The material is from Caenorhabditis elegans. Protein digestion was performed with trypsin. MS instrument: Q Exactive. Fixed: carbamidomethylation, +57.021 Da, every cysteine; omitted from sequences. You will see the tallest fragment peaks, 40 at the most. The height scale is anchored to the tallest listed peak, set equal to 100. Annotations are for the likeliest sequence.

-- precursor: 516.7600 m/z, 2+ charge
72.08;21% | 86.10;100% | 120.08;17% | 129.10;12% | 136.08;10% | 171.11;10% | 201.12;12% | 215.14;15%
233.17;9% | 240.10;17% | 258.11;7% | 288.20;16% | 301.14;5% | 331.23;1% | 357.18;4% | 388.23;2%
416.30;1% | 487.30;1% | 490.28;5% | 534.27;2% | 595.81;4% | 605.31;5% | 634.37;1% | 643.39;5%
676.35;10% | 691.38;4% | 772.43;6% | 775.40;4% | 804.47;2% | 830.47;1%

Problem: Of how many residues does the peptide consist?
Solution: Number of residues: 9.

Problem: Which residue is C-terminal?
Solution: Arginine (R)

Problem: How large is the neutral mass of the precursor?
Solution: Neutral mass: 1031.505 Da; formula: (m/z − 1.00728) × 2.

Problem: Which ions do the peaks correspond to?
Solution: 288.20 is y2 +LR, 534.27 is y4 +MD, 605.31 is y5 +A, 676.35 is y6 +A, 775.40 is y7 +V, 258.11 is b2 +[Acetyl]-SQ, 357.18 is b3 +V, 240.10 is b2-H2O, 171.11 is VA internal, 72.08 is immonium V, 86.10 is immonium L/I

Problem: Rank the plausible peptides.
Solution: [Acetyl]-SQVAAMDLR (99%)

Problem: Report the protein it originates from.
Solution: Medium-chain acyl-CoA ligase ACSF2, mitochondrial (acs-1, Q9UAV8), residues 2 to 10.